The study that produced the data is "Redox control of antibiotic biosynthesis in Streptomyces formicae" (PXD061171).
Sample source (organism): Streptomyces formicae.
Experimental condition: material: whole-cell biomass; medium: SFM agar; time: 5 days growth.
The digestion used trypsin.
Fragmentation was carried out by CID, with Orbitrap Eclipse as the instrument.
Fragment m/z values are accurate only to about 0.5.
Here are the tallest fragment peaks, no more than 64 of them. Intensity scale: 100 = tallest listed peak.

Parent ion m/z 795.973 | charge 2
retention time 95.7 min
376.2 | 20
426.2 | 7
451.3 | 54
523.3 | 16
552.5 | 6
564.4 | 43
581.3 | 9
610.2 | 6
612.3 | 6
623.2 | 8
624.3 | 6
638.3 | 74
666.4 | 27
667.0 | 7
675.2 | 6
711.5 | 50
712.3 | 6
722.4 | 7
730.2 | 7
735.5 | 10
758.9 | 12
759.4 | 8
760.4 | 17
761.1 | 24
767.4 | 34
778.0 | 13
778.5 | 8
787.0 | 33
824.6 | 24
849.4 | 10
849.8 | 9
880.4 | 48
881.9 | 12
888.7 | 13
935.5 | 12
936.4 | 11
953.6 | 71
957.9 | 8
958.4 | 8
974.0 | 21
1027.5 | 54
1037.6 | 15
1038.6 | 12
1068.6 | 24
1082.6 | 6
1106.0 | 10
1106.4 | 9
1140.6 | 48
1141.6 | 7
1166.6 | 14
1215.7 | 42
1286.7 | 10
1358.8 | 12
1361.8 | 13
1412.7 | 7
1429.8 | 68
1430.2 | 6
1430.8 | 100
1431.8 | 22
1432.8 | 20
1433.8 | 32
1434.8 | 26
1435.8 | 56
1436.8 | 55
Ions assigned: 376.2: b1+, 451.3: y1+, 523.3: b2+, 564.4: y2+, 638.3: b3+, 711.5: y3+, 712.3: y3+ isotope, 767.4: b4+, 787.0: precursor-H2O++, 824.6: y4+, 880.4: b5+, 935.5: y5-H2O+, 953.6: y5+, 1027.5: b6+, 1068.6: y6+, 1140.6: b7+, 1141.6: b7+ isotope, 1215.7: y7+
Sequences that fit:
#1 [TMTpro]-AFDELFLK[TMTpro], 0.99
Modifications: a TMTpro tag on the N-terminus and a TMTpro tag on K8; Calculated mass: 1589.9314 Da; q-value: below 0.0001; Protein: Putative lipoprotein (KY5_0951, A0A291Q2M2); Location: 165-172; Species: Streptomyces formicae; Order not fixed by the main ion series: none